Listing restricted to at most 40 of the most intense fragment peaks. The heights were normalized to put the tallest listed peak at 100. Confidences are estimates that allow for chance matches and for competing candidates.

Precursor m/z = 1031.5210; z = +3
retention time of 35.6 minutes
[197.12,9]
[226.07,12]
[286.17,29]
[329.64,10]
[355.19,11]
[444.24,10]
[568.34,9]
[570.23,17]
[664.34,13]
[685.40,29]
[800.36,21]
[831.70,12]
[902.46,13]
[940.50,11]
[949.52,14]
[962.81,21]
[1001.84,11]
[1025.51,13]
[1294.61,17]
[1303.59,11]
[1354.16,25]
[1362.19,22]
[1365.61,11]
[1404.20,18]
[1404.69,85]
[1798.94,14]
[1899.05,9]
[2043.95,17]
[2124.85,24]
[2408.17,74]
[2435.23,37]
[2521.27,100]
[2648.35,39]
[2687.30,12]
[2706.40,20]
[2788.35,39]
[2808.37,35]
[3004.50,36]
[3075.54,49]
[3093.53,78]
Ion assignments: 286.17 y3 +PVA, 444.24 y5 +GT, 685.40 y7 +LQ, 1798.94 y17, 949.52 y18++ +V, 1294.61 b12, 2408.17 b22, 2521.27 b23 +L, 1404.20 b26++ +QGT, 940.50 y18-H2O++, 1025.51 parent-H2O+++
Assignment: EEIPPADLSDQVPDTESETKILLQGTPVA
Reliability: 60%
Observed mass: 3091.541 Da

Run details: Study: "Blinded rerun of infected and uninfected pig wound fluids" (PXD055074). The material is from Sus scrofa domesticus. Experimental condition: material: wound fluid from dressing; time: 24 hours post infection (day 1); extract: endogenous peptides (30 kDa filtrate). The digest was prepared with trypsin. The instrument was timsTOF HT.